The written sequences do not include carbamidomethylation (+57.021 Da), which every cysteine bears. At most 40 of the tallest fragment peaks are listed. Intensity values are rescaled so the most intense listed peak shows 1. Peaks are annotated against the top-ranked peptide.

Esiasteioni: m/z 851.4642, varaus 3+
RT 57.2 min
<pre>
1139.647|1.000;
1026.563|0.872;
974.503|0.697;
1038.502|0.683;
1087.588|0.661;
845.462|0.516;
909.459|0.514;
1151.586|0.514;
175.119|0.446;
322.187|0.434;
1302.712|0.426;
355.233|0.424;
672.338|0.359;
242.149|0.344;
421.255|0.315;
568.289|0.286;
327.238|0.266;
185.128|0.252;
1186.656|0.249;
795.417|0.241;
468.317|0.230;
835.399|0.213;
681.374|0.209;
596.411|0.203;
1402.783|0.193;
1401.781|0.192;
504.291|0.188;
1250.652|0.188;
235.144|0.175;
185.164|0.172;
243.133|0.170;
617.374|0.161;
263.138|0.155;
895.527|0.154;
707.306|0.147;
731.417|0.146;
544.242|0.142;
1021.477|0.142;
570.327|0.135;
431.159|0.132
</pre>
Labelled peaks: {"y1 +R": 175.119, "y2 +F": 322.187, "y3 +V": 421.255, "y4 +M(ox)": 568.289, "y5 +L": 681.374, "y6 +N": 795.417, "y7 +N": 909.459, "y8 +E": 1038.502, "y9 +I": 1151.586, "y10 +V": 1250.652, "b2 +IA": 185.128, "b3 +G": 242.149, "b4 +L": 355.233, "b5 +L": 468.317, "b6 +K": 596.411, "b9 +PDS": 895.527, "b10 +M": 1026.563, "b11 +L": 1139.647, "b11++": 570.327, "b12 +Y": 1302.712, "b13 +V": 1401.781, "y4-CH4SO": 504.291, "y5-CH4SO": 617.374, "y6-CH4SO": 731.417, "y8-CH4SO": 974.503, "y8-NH3": 1021.477, "y9-CH4SO": 1087.588, "y10-CH4SO": 1186.656, "a4": 327.238, "precursor-H2O+++": 845.462, "int. YV-CO": 235.144, "int. IE": 243.133, "int. YV": 263.138, "int. PDSM": 431.159, "int. PDSML": 544.242, "int. PDSMLY": 707.306, "b13 isotope": 1402.783}
Plausible peptides: {"IAGLLKPDSMLYVIENNLM(ox)VFR": "probable, 90%"}
Modifications: oxidation on M19; Chemical formula: C116H190N28O32S2; Monoisotopic mass: 2551.3542 Da; Precursor mass error: +6.5 ppm; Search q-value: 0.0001; Protein's organism: Acetivibrio thermocellus; Measured neutral mass: 2551.371 Da; Order not fixed by the main ion series: I1-A2, P7-S9

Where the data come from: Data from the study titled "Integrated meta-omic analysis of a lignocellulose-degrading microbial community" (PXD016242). Recorded for this sample: organism: SEM1b microbial consortium (Ruminiclostridium thermocellum, Coprothermobacter proteolyticus, Methanothermobacter thermautotrophicus and others); material: cells from culture; medium: spruce cellulose medium; time: 18 h. The protease used was trypsin. The mass spectrometer used was Q Exactive, with HCD as the fragmentation method.